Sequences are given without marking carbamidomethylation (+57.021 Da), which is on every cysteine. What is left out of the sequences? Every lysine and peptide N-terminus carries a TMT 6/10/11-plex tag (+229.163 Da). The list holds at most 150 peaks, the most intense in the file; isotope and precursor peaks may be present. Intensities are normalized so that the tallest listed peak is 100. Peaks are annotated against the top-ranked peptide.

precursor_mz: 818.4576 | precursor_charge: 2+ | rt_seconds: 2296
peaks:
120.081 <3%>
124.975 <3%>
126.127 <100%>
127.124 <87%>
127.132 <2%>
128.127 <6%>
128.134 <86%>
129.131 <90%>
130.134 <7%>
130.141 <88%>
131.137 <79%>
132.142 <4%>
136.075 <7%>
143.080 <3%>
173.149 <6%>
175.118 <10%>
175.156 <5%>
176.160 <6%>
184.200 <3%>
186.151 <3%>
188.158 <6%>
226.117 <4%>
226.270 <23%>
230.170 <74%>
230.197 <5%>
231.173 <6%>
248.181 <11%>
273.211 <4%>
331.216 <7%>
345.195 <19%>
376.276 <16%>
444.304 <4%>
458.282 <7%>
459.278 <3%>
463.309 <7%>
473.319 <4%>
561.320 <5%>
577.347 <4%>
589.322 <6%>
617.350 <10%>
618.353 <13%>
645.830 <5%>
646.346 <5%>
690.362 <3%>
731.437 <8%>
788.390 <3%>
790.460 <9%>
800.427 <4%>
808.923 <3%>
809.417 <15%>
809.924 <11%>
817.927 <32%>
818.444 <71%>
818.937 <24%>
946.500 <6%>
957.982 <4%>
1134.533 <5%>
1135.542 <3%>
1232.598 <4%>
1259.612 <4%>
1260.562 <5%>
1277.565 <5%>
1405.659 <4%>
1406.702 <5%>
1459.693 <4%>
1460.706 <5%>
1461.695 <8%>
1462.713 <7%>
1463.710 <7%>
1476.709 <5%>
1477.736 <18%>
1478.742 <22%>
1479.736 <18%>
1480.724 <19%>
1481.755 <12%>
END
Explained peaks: 376.276 is y1 +K | 463.309 is y2 +S | 577.347 is y3 +N | 345.195 is b1 +D | 458.282 is b2 +I | 589.322 is b3 +M | 690.362 is b4 +T | 946.500 is b6 +QQ | 800.427 is b5-H2O | 561.320 is a3 | 230.170 is cleaved tag | 126.127 is tag reporter | 127.124 is tag reporter | 127.132 is tag reporter | 128.127 is tag reporter | 128.134 is tag reporter | 129.131 is tag reporter | 130.134 is tag reporter | 130.141 is tag reporter | 131.137 is tag reporter | 132.142 is tag reporter iso1 | 231.173 is cleaved tag iso1
Best match: DIMTQQLNSK (99%)
Elemental formula: C64[13C]8H124N16[15N]2O22S
Error: -3.7 ppm
Explained intensity: 59%
Bond coverage: 8 of 9
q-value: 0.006
Organism: Homo sapiens
Residues the ladder does not order: none

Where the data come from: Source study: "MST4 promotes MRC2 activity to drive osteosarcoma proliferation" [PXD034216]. Sample from Homo sapiens. Conditions of this sample: strain: SaOS-2; material: osteosarcoma cells; tmt mix: MST4 overexpression and empty vector control, three replicates each. The sample was digested using trypsin. Data were collected with HCD fragmentation on Orbitrap Fusion.